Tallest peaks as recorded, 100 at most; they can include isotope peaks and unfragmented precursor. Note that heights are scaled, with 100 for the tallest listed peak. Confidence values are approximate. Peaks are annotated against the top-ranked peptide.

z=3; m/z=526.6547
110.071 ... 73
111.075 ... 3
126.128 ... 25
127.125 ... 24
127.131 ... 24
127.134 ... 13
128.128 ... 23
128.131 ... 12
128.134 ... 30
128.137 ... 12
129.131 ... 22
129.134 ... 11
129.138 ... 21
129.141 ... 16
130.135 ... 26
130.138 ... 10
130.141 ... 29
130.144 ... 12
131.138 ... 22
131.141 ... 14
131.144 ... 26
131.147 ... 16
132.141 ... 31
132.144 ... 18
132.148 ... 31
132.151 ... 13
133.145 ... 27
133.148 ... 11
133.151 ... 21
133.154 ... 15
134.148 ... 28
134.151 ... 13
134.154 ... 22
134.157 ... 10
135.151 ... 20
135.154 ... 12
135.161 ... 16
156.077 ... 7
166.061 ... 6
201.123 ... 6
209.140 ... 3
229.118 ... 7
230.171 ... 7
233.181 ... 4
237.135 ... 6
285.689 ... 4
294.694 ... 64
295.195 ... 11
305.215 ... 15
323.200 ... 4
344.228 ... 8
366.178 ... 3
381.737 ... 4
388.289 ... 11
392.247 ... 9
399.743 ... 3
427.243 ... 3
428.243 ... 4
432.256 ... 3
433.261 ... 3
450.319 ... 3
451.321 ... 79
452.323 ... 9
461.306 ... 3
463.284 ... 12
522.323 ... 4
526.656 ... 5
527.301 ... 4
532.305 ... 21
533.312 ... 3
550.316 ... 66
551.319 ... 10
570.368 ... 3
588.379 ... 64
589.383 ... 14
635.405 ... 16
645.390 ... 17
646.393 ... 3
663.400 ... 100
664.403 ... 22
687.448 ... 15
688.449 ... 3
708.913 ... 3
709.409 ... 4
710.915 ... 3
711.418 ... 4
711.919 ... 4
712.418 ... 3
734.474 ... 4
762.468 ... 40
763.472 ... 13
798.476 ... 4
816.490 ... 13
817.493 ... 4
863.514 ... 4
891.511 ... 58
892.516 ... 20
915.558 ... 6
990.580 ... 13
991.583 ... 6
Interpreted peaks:
  110.07 imm. H
  111.08 imm. H 13C
  126.13 tag reporter
  127.13 tag reporter
  127.13 tag reporter
  127.13 tag reporter
  128.13 tag reporter
  128.13 tag reporter
  128.13 tag reporter
  128.14 tag reporter
  129.13 tag reporter
  129.13 tag reporter
  129.14 tag reporter
  129.14 tag reporter
  130.14 tag reporter
  130.14 tag reporter
  130.14 tag reporter
  130.14 tag reporter
  131.14 tag reporter
  131.14 tag reporter
  131.14 tag reporter
  131.15 tag reporter
  132.14 tag reporter
  132.14 tag reporter
  132.15 tag reporter
  132.15 tag reporter
  133.15 tag reporter
  133.15 tag reporter
  133.15 tag reporter
  133.15 tag reporter
  134.15 tag reporter
  134.15 tag reporter
  134.15 tag reporter
  134.16 tag reporter
  135.15 tag reporter
  135.15 tag reporter
  135.16 tag reporter
  201.12 SL internal
  209.14 VH-CO internal
  229.12 VE internal
  237.14 VH internal
  294.69 y2++
  295.20 y2++ 13C
  305.22 intact tag
  344.23 y3++
  366.18 EVH internal
  392.25 b1+
  399.74 y4-H2O++
  451.32 y1+
  452.32 y1+ 13C
  463.28 b2+
  522.32 a3+
  526.66 parent+++
  532.31 b3-H2O+
  533.31 b3-H2O+ 13C
  550.32 b3+
  551.32 b3+ 13C
  570.37 y2-H2O+
  588.38 y2+
  589.38 y2+ 13C
  635.41 a4+
  645.39 b4-H2O+
  646.39 b4-H2O+ 13C
  663.40 b4+
  664.40 b4+ 13C
  687.45 y3+
  688.45 y3+ 13C
  734.47 a5+
  762.47 b5+
  763.47 b5+ 13C
  798.48 y4-H2O+
  816.49 y4+
  817.49 y4+ 13C
  863.51 a6+
  891.51 b6+
  892.52 b6+ 13C
  915.56 y5+
  990.58 b7+
  991.58 b7+ 13C
ID: [TMTpro]-SASLVEVHK[TMTpro] (0.99)
Modifications: a TMTpro tag on the N-terminus and a TMTpro tag on K9
Molecular formula: C58[13C]14H122N14[15N]4O20
Theoretical neutral mass: 1576.9434 Da
Matched intensity: 94%
Backbone bonds with an ion: 8 of 8
Neutral mass: 1576.942 Da
Residues whose order the peaks leave open: none

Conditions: Sample species: Homo sapiens. Recorded for this sample: material: cells. Digestion was done with trypsin. Tandem mass spectra were obtained by HCD.